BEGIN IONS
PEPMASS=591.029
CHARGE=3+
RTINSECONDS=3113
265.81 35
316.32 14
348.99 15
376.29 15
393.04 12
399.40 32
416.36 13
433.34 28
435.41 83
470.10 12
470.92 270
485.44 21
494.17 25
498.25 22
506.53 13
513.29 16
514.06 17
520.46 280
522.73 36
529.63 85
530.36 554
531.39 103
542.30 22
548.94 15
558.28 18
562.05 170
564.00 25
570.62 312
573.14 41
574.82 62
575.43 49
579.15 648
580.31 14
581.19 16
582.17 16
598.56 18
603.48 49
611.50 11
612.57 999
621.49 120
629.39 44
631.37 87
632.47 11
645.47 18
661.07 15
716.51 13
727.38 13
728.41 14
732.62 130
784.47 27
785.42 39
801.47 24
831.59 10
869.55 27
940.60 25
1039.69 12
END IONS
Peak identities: 433.34 (y2), 530.36 (y3), 265.81 (y3^2), 631.37 (y4), 732.62 (y5), 831.59 (y6), 869.55 (b6), 435.41 (b6^2), 940.60 (b7), 470.92 (b7^2), 1039.69 (b8), 520.46 (b8^2), 570.62 (b9^2), 562.05 (b9-H2O^2), 612.57 (b10-H2O^2 or y10-NH3^2), 632.47 (y4 isotope)
Candidates:
1. [TMT6plex]-TVTPAK[Acetyl]AVTTPGK[TMT6plex]	0.99
Mods: a TMT 6/10/11-plex tag on the N-terminus, acetylation on K6 and a TMT 6/10/11-plex tag on K13 | Molecular formula: C74[13C]8H141N17[15N]2O23 | Share of listed intensity explained: 63% | Organism: Homo sapiens | Measured neutral mass: 1770.065 Da

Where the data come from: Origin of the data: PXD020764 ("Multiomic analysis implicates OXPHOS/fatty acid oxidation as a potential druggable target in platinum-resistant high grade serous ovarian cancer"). The material is from Homo sapiens. Sample details: material: cells; health: high grade serous ovarian cancer; extract: acetyl-lysine peptide enrichment (acetylome); multiplexed conditions: cell line pairs (platinum-sensitive and resistant), carboplatin 8 h, 24 h or vehicle, plus bridge channel. Protein cleavage by trypsin. These are CID spectra acquired on Orbitrap Fusion. MS2 resolution: low (0.5 m/z tolerance).